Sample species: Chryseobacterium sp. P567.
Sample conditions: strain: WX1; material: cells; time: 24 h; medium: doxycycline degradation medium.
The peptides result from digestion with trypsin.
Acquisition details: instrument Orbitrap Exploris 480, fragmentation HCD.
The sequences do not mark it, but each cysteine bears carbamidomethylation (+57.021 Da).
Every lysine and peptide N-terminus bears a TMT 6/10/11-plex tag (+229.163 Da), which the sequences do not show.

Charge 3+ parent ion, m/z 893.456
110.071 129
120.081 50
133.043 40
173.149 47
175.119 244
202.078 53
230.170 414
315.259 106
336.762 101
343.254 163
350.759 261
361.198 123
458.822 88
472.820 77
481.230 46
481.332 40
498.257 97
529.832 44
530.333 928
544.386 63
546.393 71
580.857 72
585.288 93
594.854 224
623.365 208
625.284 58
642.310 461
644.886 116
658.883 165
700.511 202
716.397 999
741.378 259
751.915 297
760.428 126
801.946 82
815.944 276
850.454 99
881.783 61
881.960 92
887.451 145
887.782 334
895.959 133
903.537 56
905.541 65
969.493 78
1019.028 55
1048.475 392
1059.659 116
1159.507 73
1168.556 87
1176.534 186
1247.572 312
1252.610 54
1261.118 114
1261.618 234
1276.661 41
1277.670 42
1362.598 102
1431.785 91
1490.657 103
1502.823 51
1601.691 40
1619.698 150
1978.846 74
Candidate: IKPFDEGADAQCFVGSHWR (confidence 99%)
Mods: only the fixed ones | Chemical formula: C115[13C]8H182N30[15N]2O33S | Calculated monoisotopic mass: 2677.3477 Da | Share of listed intensity explained: 83% | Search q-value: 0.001 | Precursor neutral mass: 2677.346 Da
Identified fragments: 175.119 is y1 | 361.198 is y2 | 498.257 is y3 | 585.288 is y4 | 642.310 is y5 | 741.378 is y6 | 1048.475 is y8 | 1176.534 is y9 | 1247.572 is y10 | 1362.598 is y11 | 1490.657 is y13 | 1619.698 is y14 | 1978.846 is y17 | 1168.556 is y18^2 | 343.254 is b1 | 700.511 is b2 | 350.759 is b2^2 | 472.820 is b4^2 | 1059.659 is b5 | 530.333 is b5^2 | 594.854 is b6^2 | 623.365 is b7^2 | 658.883 is b8^2 | 1431.785 is b9 | 716.397 is b9^2 | 1502.823 is b10 | 751.915 is b10^2 | 815.944 is b11^2 | 895.959 is b12^2 | 969.493 is b13^2 | 1019.028 is b14^2 | 481.230 is y3-17 | 625.284 is y5-17 | 1159.507 is y9-17 | 1601.691 is y14-18 | 315.259 is a1 | 887.451 is parent-18^3 | 887.782 is parent-17^3 | 110.071 is H immonium | 120.081 is F immonium | 133.043 is C(cam) immonium | 230.170 is whole tag